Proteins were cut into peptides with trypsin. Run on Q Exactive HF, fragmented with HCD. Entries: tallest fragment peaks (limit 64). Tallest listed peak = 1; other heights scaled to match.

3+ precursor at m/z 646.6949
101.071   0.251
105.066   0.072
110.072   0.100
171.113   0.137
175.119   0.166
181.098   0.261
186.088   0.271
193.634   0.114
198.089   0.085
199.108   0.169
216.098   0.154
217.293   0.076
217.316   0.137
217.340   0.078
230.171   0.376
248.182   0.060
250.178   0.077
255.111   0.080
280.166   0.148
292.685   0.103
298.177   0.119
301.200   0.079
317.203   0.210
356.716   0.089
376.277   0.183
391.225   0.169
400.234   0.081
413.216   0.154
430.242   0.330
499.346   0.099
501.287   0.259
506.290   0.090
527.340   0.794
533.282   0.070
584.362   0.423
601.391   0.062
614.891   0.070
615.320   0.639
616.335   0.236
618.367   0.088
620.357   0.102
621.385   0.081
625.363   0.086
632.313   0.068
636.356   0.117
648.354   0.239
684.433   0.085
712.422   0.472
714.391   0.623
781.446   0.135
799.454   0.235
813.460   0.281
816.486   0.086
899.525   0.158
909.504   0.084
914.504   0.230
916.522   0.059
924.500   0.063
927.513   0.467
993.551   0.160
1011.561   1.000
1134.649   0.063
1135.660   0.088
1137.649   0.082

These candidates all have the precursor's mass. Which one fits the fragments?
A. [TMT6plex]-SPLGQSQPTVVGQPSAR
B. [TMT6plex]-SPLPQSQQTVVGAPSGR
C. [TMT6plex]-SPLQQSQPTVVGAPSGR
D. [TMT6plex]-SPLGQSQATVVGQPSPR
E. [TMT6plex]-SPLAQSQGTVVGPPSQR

A; [TMT6plex]-SPLGQSQPTVVGQPSAR. Ion matches (b and y): 13 for A, 3 for B, 3 for C, 9 for D and 4 for E.

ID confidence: 0.99
Peak labels: y(1) at 175.119, y(4) at 430.242, y(6) at 615.320, y(7) at 714.391, y(8) at 813.460, y(9) at 914.504, y(10) at 1011.561, b(1) at 317.203, b(3) at 527.340, b(4) at 584.362, b(5) at 712.422, b(6) at 799.454, b(7) at 927.513, y(4)-NH3 at 413.216, y(10)-H2O at 993.551, b(6)-H2O at 781.446, b(7)-H2O at 909.504, a(3) at 499.346, internal-LG at 171.113, internal-PT-H2O at 181.098, internal-GQ at 186.088, internal-QS-H2O at 198.089, internal-PT at 199.108, internal-QS at 216.098, internal-PTV-H2O at 280.166, internal-PTV at 298.177, immonium Q at 101.071, whole tag at 230.171